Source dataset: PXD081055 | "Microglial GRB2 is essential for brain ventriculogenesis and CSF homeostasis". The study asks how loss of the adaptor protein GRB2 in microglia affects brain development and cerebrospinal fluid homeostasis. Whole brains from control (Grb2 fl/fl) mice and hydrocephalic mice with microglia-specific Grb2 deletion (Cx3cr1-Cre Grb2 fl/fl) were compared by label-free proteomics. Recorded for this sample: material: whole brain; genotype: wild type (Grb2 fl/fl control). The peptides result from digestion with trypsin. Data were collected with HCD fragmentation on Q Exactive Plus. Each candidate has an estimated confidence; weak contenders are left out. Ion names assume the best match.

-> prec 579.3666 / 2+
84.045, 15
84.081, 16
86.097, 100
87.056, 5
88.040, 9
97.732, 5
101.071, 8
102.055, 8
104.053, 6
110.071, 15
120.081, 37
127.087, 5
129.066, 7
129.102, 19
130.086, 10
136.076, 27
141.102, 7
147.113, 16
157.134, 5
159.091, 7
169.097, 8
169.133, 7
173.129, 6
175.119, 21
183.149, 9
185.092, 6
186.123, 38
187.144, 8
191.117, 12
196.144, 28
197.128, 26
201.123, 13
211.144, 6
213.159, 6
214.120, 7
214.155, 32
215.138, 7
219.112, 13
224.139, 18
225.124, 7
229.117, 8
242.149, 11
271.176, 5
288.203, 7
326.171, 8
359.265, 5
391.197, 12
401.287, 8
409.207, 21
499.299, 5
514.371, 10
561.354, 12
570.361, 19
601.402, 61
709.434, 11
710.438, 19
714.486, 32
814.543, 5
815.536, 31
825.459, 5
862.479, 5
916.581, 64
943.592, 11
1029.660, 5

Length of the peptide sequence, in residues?
Residues: 10.

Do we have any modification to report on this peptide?
Nope.

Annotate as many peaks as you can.
175.119 -> y1 +R, 288.203 -> y2 +I, 401.287 -> y3 +I, 514.371 -> y4 +L, 601.402 -> y5 +S, 714.486 -> y6 +I, 815.536 -> y7 +T, 916.581 -> y8 +T, 1029.660 -> y9 +L, 242.149 -> b2 +QL, 271.176 -> y2-NH3, 224.139 -> b2-H2O, 225.124 -> b2-NH3, 326.171 -> b3-NH3, 101.071 -> a1, 214.155 -> a2, 570.361 -> precursor-H2O^2, 173.129 -> IS-CO internal, 187.144 -> LT-CO internal, 197.128 -> LT-H2O internal, 201.123 -> IS internal, 215.138 -> LT internal, 84.045 -> immonium Q-NH3, 86.097 -> immonium L/I

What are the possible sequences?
{"QLTTISLIIR": "almost certain"}

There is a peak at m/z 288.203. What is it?
The peak at m/z 288.203 comes from y2, that is, the last 2 residues (IR), charge 1+.

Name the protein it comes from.
Astrotactin-1 (Astn1, Q61137), residues 1111 to 1120.